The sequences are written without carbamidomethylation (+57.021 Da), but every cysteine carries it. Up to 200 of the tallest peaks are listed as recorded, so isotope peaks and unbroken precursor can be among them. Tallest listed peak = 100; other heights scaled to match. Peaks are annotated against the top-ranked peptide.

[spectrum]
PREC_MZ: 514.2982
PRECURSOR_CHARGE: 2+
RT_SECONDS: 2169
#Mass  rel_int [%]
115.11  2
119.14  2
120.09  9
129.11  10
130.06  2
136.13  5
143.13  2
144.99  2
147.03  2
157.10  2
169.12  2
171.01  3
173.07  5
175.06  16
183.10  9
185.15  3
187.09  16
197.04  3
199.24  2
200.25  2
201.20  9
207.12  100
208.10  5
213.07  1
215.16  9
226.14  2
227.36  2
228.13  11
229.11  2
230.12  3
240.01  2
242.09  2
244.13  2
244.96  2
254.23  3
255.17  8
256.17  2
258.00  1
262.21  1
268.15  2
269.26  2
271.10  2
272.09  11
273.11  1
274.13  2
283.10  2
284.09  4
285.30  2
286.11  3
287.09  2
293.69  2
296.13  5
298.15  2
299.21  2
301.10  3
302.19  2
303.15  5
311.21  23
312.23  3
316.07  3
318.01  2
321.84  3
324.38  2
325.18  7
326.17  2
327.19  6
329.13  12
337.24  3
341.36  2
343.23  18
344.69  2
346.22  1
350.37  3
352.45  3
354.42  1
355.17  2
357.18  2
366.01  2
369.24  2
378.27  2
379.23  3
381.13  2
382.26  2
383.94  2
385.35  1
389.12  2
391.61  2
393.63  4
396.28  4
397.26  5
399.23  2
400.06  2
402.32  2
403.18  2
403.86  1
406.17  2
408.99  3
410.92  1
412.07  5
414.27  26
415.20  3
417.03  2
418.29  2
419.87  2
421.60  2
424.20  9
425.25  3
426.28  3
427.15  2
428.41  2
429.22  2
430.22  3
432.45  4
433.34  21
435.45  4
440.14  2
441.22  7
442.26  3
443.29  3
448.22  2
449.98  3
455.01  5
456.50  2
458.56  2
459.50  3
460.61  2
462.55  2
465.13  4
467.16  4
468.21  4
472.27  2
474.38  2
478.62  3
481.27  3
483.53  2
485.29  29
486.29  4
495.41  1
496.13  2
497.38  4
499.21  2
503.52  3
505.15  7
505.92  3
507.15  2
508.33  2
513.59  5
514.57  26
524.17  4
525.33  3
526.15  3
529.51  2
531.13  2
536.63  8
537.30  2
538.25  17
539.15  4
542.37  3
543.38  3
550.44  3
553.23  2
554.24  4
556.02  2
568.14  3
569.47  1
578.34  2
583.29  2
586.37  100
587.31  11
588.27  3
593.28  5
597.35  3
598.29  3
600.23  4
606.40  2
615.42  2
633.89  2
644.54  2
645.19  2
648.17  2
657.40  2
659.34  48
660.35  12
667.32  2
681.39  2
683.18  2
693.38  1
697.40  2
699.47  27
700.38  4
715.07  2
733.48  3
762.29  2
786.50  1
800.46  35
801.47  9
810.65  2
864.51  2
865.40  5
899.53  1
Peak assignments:
y1	175.06
y2	272.09
y3	343.23
y4	414.27
y5	485.29
y6	586.37
y7	699.47
y8	800.46
b2	129.11
b3	228.13
b4	329.13
y2-NH3	255.17
y4-H2O	396.28
y4-NH3	397.26
y7-H2O	681.39
b4-H2O	311.21
b5-H2O	424.20
y4 iso1	415.20
b5-H2O iso1	425.25
y5 iso1	486.29
y6 iso1	587.31
y7 iso1	700.38
y8 iso1	801.47
Top hit: GAVTITAAAPR (very strong, 99%)
Modifications: none
Formula: C44H78N14O14
Explained intensity: 35%
Cleavages seen: 9 of 10
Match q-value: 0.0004
Protein: histidine kinase (N4G62_11890, A0ABU5LS48)

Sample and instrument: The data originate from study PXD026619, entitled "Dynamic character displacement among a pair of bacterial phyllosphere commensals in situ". Organisms in this study: Rhizobium sp. Leaf68 and Sphingomonas sp. Leaf257. The proteins were cleaved with trypsin. For these measurements the instrument was Orbitrap Fusion and fragmentation was done by HCD. Fragment tolerance: 0.5 m/z.